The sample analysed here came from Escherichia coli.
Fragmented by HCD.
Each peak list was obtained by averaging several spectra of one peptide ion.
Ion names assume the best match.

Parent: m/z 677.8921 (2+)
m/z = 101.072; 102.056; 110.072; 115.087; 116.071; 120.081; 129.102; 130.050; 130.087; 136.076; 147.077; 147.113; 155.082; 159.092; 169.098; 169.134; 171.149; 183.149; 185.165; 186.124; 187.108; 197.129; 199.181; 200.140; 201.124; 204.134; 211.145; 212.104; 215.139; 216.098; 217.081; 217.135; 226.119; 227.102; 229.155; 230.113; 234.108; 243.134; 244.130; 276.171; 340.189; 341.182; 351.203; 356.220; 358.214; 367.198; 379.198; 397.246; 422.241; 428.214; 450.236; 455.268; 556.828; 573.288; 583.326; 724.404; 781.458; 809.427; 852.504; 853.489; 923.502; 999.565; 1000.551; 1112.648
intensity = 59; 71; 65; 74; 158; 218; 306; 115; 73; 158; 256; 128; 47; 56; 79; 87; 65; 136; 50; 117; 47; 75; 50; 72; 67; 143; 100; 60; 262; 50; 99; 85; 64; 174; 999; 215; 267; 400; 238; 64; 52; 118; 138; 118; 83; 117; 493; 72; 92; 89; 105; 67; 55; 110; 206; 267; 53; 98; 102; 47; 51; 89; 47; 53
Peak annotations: 243.134 is b2 | 129.102 is y1-H2O | 724.404 is y6 | 215.139 is a2 | 120.081 is imm. F | 136.076 is imm. Y | 204.134 is y2 | 147.113 is y1 | 356.220 is b3 | 367.198 is y3 | 186.124 is y2-H2O | 852.504 is y7 | 999.565 is y8 | 358.214 is PFI internal | 130.087 is y1-NH3 | 102.056 is imm. E | 556.828 is y9^2 | 1112.648 is y9 | 187.108 is y2-NH3
Peptide: LELFKPFIYGK
P(correct): 99%
Mods: none; Elemental formula: C69H103N13O15; Explained intensity: 33%; Bond coverage: 7 of 10; Taxon: Escherichia coli